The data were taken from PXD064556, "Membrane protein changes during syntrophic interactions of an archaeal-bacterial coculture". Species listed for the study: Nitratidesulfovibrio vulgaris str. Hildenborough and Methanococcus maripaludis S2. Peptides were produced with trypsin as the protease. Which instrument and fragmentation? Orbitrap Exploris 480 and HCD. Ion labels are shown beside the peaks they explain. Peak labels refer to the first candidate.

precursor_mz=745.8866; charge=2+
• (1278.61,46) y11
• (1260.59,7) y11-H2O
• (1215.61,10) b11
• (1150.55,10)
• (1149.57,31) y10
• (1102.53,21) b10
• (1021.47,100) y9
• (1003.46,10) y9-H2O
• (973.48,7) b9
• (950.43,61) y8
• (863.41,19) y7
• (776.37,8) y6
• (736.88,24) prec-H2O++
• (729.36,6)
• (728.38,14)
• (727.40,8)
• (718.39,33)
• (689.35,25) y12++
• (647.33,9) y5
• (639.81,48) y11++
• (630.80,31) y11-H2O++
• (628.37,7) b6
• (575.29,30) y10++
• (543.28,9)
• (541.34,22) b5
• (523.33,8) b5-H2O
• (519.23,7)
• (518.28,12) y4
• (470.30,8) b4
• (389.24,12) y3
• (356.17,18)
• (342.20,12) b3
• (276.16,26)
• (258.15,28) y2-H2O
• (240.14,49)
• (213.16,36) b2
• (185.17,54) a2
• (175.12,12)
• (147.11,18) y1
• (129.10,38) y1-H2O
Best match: LVEKASSEEEIEK
Certainty: confident
Modified residues: none
Share of listed intensity explained: 79%
Bond coverage: 12 of 12
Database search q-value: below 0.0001
Protein match: CDC48 cell division cycle protein family member (MMP0176, Q6M0U2)
Organism: Methanococcus maripaludis
Neutral mass: 1489.759 Da